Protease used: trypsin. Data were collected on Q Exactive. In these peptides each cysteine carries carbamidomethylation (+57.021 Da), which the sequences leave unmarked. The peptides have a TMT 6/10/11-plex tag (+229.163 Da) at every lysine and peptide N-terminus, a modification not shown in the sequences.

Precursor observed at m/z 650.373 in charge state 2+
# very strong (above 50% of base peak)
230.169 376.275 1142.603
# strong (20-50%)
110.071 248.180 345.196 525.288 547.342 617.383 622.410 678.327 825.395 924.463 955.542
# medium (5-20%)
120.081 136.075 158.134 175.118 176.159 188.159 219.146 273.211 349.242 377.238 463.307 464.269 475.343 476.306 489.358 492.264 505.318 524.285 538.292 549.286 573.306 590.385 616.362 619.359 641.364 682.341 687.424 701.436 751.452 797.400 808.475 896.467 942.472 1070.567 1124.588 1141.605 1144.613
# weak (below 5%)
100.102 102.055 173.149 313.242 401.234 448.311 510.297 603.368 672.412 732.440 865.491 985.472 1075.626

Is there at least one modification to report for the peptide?
No reportable modification.

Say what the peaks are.
102.055: Imm-E
120.081: Imm-F
230.169: tag ion
345.196: b1
376.275: y1
464.269: a2
475.343: y2
492.264: b2
549.286: b3
622.410: y3
641.364: p-H2O++
678.327: b4
751.452: y4
797.400: a5
808.475: y5
825.395: b5
896.467: a6
924.463: b6
955.542: y6

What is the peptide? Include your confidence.
DFGEFVK, 0.99

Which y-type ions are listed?
y1, y2, y3, y4, y5 and y6.

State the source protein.
Uncharacterized protein (NEMVEDRAFT_v1g206654, A7S4F2), residues 39 to 45.

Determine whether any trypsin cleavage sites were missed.
Zero missed sites.